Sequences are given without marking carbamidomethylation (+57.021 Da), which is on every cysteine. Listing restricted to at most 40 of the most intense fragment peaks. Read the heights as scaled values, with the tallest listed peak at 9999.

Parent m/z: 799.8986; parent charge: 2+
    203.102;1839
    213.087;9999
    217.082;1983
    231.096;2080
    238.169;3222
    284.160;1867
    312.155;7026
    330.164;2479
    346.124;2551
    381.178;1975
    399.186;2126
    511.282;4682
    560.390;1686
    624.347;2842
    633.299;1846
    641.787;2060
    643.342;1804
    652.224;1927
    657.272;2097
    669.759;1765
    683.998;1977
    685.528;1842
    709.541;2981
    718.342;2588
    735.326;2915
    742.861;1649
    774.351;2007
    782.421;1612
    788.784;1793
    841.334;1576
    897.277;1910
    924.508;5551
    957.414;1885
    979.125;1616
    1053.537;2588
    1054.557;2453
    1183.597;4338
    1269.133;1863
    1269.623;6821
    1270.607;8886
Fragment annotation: 213.087 b2-H2O; 312.155 b3-H2O; 1269.623 y11; 924.508 y8; 511.282 y4; 238.169 y2; 346.124 SEE internal; 330.164 b3; 399.186 b4-H2O; 657.272 b6-H2O; 231.096 b2; 217.082 SE internal; 957.414 b9-H2O; 203.102 a2
Rank 1: ETVSEESNVLCLSK[Label:2H(4)] (confidence 90%)
Modifications: a SILAC label on K14 | Elemental formula: C65H107[2H]4N17O27S | Error: +1.2 ppm | Source protein: Elongation factor 2 (EEF2, P13639) | Taxon: Homo sapiens | Observed mass: 1597.783 Da | Residues the ladder does not order: E1-T2, S4-E6, S7-L10, C11-L12, S13-K14

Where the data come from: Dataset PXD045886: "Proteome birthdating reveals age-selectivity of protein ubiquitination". The specimen is from Homo sapiens. Sample details: treatment: vehicle (DMSO). The peptides come from proteins digested with trypsin. Fragment spectra were generated by HCD and measured on Orbitrap Fusion Lumos.